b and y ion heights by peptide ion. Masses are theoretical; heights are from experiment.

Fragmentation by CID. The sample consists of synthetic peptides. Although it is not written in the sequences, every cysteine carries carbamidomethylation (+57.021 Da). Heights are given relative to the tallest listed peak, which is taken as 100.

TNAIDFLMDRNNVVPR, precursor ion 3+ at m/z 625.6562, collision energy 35
738.3748 <100> y(12)^2;
830.4354 <97> y(14)^2;
794.9169 <61> y(13)^2;
550.7851 <29> y(9)^2;
607.3271 <25> y(10)^2;
680.8613 <20> y(11)^2;
287.1350 <11> b(3);
589.2872 <10> b(10)^2;
216.0979 <9> b(2);
371.2401 <7> y(3);
752.8643 <7> b(13)^2;
887.4568 <6> y(15)^2;
400.2191 <5> b(4);
485.2649 <5> y(8)^2;
775.3985 <5> b(7);
470.3085 <4> y(4);
703.3301 <4> b(12)^2;
427.7514 <3> y(7)^2;
515.2460 <3> b(5);
662.3144 <3> b(6);
584.3515 <2> y(5);
646.3086 <2> b(11)^2;
272.1717 <1> y(2);
698.3944 <1> y(6);
802.3985 <1> b(14)^2;
854.4955 <1> y(7)

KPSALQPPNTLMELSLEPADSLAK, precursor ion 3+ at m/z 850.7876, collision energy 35
830.4254 <100> y(8);
701.3828 <99> y(7);
925.4901 <71> b(17)^2;
760.9107 <43> b(14)^2;
804.4267 <41> b(15)^2;
702.3580 <39> y(13)^2;
1030.5415 <39> y(10);
625.3668 <36> b(6);
943.5095 <36> y(9);
497.3082 <18> b(5);
704.3687 <17> b(13)^2;
963.4980 <16> y(18)^2;
819.4723 <15> b(8);
1143.6256 <11> y(11);
860.9688 <9> b(16)^2;
933.5153 <6> b(9);
1167.1064 <6> b(22)^2;
1202.6250 <6> b(23)^2;
574.3271 <5> b(11)^2;
809.4238 <5> y(15)^2;
974.0164 <5> b(18)^2;
1009.5350 <5> b(19)^2;
1027.5273 <5> y(19)^2;
572.3164 <4> y(11)^2;
636.8377 <4> y(12)^2;
722.4196 <4> b(7);
758.9000 <4> y(14)^2;
1034.5629 <4> b(10);
1110.5645 <4> b(21)^2;
1147.6470 <4> b(11);
1163.1040 <4> y(22)^2;
1272.6682 <4> y(12);
418.2660 <3> y(4);
533.2930 <3> y(5);
639.8474 <3> b(12)^2;
1119.5879 <3> y(21)^2;
1403.7086 <3> y(13);
410.2398 <2> b(8)^2;
517.7851 <2> b(10)^2;
604.3301 <2> y(6);
866.4453 <2> y(16)^2;
914.9717 <2> y(17)^2;
1067.0485 <2> b(20)^2;
1084.0693 <2> y(20)^2;
1211.6304 <2> y(23)^2;
1407.7301 <2> b(13)

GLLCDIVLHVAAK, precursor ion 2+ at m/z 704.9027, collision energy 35
619.8499 <100> y(11)^2;
737.4669 <63> y(7);
965.5778 <54> y(9);
638.3984 <52> y(6);
1125.6085 <46> y(10);
563.3079 <45> y(10)^2;
525.3143 <43> y(5);
850.5509 <37> y(8);
1120.6183 <27> b(10);
672.3385 <20> b(6);
1191.6554 <19> b(11);
771.4069 <18> b(7);
1021.5499 <18> b(9);
1262.6925 <16> b(12);
884.4910 <15> b(8);
388.2554 <14> y(4);
289.1870 <12> y(3);
559.2545 <10> b(5);
676.3920 <8> y(12)^2;
284.1969 <7> b(3);
1238.6925 <7> y(11);
444.2275 <4> b(4);
218.1499 <3> y(2);
511.2786 <2> b(9)^2;
560.8128 <2> b(10)^2;
425.7791 <1> y(8)^2

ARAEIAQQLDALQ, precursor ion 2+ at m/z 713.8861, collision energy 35
1280.6957 <100> b(12);
640.8515 <87> b(12)^2;
584.3094 <54> b(11)^2;
1167.6117 <41> b(11);
981.5476 <35> b(9);
740.4050 <30> b(7);
612.3464 <29> b(6);
1096.5746 <29> b(10);
868.4636 <27> b(8);
541.3093 <25> b(5);
687.3672 <20> y(6);
559.3086 <13> y(5);
886.4629 <13> y(8);
260.1605 <11> y(2);
815.4258 <10> y(7);
428.2252 <8> b(4);
446.2245 <8> y(4);
548.7909 <8> b(10)^2;
678.3675 <6> y(12)^2;
331.1976 <5> y(3);
999.5469 <4> y(9);
491.2774 <3> b(9)^2;
228.1455 <2> b(2);
1199.6266 <2> y(11)

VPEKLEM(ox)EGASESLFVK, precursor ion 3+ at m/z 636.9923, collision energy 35
905.4506 <100> y(16)^2;
550.7682 <63> b(10)^2;
809.4404 <63> y(7);
856.9242 <49> y(15)^2;
515.2497 <26> b(9)^2;
593.3657 <26> y(5);
594.2843 <21> b(11)^2;
722.4083 <21> y(6);
486.7390 <19> b(8)^2;
937.4989 <16> y(9);
880.4775 <14> y(8);
393.2496 <12> y(3);
506.3337 <12> y(4);
881.9320 <12> b(16)^2;
792.4029 <9> y(14)^2;
405.2238 <7> y(7)^2;
469.2531 <7> y(9)^2;
607.2921 <7> y(11)^2;
658.8055 <7> b(12)^2;
696.3926 <7> b(6);
702.3216 <7> b(13)^2;
758.8636 <7> b(14)^2;
832.3978 <7> b(15)^2;
326.1711 <5> b(3);
422.2177 <5> b(7)^2;
567.3501 <5> b(5);
843.4280 <5> b(7);
1066.5415 <5> y(10);
1100.5293 <5> b(10);
197.1284 <2> b(2);
246.1812 <2> y(2);
454.2660 <2> b(4);
671.8134 <2> y(12)^2;
728.3554 <2> y(13)^2;
972.4706 <2> b(8);
1029.4921 <2> b(9)

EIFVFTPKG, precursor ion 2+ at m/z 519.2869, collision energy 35
549.3031 <100> y(5);
402.2347 <89> y(4);
795.4399 <39> y(7);
301.1870 <24> y(3);
648.3715 <24> y(6);
398.2236 <18> y(7)^2;
243.1339 <10> b(2);
489.2708 <10> b(4);
390.2024 <5> b(3);
636.3392 <4> b(5);
737.3868 <4> b(6);
454.7657 <3> y(8)^2;
204.1343 <2> y(2);
481.7709 <2> b(8)^2

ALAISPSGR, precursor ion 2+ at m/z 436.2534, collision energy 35
503.2572 <100> y(5);
687.3784 <74> y(7);
369.2496 <45> b(4);
416.2252 <40> y(4);
616.3413 <36> y(6);
185.1284 <35> b(2);
256.1656 <33> b(3);
456.2816 <22> b(5);
344.1928 <17> y(7)^2;
400.7349 <4> y(8)^2;
175.1190 <1> y(1)

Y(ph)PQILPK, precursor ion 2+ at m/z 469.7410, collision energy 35
695.3164 <100> b(5);
244.1656 <83> y(2);
357.2496 <79> y(3);
341.0897 <62> b(2);
598.3923 <56> y(5);
582.2324 <51> b(4);
299.6998 <9> y(5)^2;
792.3691 <6> b(6);
147.1128 <4> y(1)

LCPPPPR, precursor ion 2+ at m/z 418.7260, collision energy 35
563.3300 <100> y(5);
274.1220 <64> b(2);
282.1686 <64> y(5)^2;
466.2773 <2> y(4);
362.1840 <1> y(6)^2

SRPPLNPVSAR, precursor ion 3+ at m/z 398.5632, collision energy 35
333.1881 <100> y(3);
265.1583 <97> y(5)^2;
529.3093 <55> y(5);
431.2507 <29> b(8)^2;
322.1797 <25> y(6)^2;
665.3729 <24> b(6);
551.3300 <18> b(5);
381.7165 <10> b(7)^2;
432.2565 <8> y(4);
475.7745 <7> y(9)^2;
244.1404 <4> b(2);
276.1686 <4> b(5)^2;
246.1561 <3> y(2);
643.3522 <3> y(6);
219.6266 <2> b(4)^2;
341.1932 <2> b(3);
474.7667 <2> b(9)^2

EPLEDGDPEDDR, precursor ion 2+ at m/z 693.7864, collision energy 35
631.2682 <100> y(5);
918.3436 <45> y(8);
803.3166 <36> y(7);
580.7388 <13> y(10)^2;
629.2651 <12> y(11)^2;
1047.3861 <11> y(9);
746.2952 <10> y(6);
756.3046 <8> b(7);
290.1459 <7> y(2);
405.1729 <6> y(3);
524.1967 <5> y(9)^2;
1097.4269 <5> b(10);
340.1867 <3> b(3);
534.2155 <3> y(4);
584.2562 <3> b(5);
469.2293 <2> b(4);
641.2777 <2> b(6);
1160.4702 <2> y(10);
1212.4539 <2> b(11);
1257.5229 <2> y(11)

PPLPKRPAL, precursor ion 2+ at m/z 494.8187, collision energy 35
446.2924 <100> y(8)^2;
681.4406 <88> y(6);
341.2239 <26> y(6)^2;
397.7660 <23> y(7)^2;
308.1969 <19> b(3);
794.5247 <17> y(7);
891.5775 <17> y(8);
429.2714 <13> b(8)^2;
405.2496 <12> b(4);
195.1128 <4> b(2);
456.2929 <4> y(4);
584.3879 <4> y(5);
689.4457 <4> b(6);
300.1918 <3> y(3);
857.5356 <3> b(8);
393.7529 <2> b(7)^2;
533.3446 <2> b(5);
292.6976 <1> y(5)^2;
345.2265 <1> b(6)^2

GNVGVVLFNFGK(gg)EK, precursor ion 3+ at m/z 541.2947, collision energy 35
676.3721 <100> y(11)^2;
598.3271 <47> y(9)^2;
725.9062 <32> y(12)^2;
647.8613 <15> y(10)^2;
271.1401 <12> b(3);
172.0717 <9> b(2);
427.2299 <5> b(5);
492.2509 <5> y(7)^2;
575.3148 <4> y(4);
526.2984 <3> b(6);
548.7929 <3> y(8)^2;
328.1616 <2> b(4);
418.7167 <2> y(6)^2;
639.3824 <2> b(7);
722.3832 <2> y(5);
836.4261 <2> y(6);
983.4945 <2> y(7);
518.2933 <1> y(3)